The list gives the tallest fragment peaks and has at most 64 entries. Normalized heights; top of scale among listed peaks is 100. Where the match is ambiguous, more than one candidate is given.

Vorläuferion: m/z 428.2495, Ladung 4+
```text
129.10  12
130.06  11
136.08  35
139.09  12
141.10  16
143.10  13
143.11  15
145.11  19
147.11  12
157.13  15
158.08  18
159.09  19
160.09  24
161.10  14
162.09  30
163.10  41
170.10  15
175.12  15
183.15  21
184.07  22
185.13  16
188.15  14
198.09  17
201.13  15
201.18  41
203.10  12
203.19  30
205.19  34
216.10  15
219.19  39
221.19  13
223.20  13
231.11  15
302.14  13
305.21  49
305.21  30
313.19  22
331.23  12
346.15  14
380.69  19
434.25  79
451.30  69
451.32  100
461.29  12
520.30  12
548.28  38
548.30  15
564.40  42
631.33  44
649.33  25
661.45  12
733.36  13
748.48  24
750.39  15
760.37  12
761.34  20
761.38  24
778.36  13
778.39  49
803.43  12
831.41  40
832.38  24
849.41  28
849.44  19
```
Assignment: [+304.2054]-ENTEAISPLK[+304.2054]
Chance of being right: 0.99
Formula: C61[13C]14H128N18[15N]2O24
Calculated monoisotopic mass: 1708.9821 Da
Precursor mass error: -7.7 ppm
Bonds covered: 8 of 9
From protein: Actin like 6A (ACTL6A, A0ABI7XXA1)
Protein positions: 80-89
Taxon: Felis catus
Measured neutral mass: 1708.969 Da
Order not fixed by the main ion series: T3-E4
Matched peaks: 302.14 -> int(TEA) | 305.21 -> intact tag | 331.23 -> y3++ | 434.25 -> b1+ | 451.32 -> y1+ | 520.30 -> a2+ | 548.30 -> b2+ | 564.40 -> y2+ | 631.33 -> b3-H2O+ | 661.45 -> y3+ | 748.48 -> y4+ | 750.39 -> a4+ | 760.37 -> b4-H2O+ | 778.39 -> b4+ | 831.41 -> b5-H2O+ | 849.41 -> b5+

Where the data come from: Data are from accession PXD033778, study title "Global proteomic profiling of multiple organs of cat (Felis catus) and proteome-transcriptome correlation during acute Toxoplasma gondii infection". The sample was taken from Felis catus. The sample: time: 7 days post-infection. Protein digestion was performed with trypsin. These spectra were measured on TripleTOF 5600.